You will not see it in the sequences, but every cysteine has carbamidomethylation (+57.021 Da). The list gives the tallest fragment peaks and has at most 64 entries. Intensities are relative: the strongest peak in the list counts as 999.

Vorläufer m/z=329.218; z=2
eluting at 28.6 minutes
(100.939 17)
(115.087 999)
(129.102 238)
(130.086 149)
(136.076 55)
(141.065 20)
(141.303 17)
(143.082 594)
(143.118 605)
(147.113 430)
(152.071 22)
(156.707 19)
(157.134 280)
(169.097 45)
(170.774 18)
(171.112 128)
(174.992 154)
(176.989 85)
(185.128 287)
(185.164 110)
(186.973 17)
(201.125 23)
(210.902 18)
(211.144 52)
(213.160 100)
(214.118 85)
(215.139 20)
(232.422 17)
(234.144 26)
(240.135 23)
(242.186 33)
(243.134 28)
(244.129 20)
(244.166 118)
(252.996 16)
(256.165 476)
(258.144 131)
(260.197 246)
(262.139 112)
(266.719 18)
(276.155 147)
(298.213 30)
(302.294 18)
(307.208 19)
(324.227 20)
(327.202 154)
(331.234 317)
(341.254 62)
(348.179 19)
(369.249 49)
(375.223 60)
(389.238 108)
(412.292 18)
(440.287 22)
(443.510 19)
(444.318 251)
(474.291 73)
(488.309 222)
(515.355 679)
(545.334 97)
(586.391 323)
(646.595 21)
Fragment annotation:
  115.09 a2
  129.10 y1-18
  130.09 y1-17
  143.08 b2
  147.11 y1
  157.13 internal-AL-28
  185.13 internal-AL
  214.12 b3
  242.19 y2-18
  256.17 internal-AAL
  260.20 y2
  298.21 internal-LAL
  327.20 b4
  331.23 y3
  369.25 internal-ALAL
  444.32 y4
  515.36 y5
  586.39 y6
Sequences that fit:
  AAALALK	near certain
Formula: C30H56N8O8
Calculated mass: 656.4221 Da
Share of listed intensity explained: 66%
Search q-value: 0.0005
Residues whose order the peaks leave open: none

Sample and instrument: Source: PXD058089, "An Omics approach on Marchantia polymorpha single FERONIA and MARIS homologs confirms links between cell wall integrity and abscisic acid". Taxonomy: Marchantia polymorpha. The protease used was trypsin. Data were collected with HCD fragmentation on Q Exactive Plus.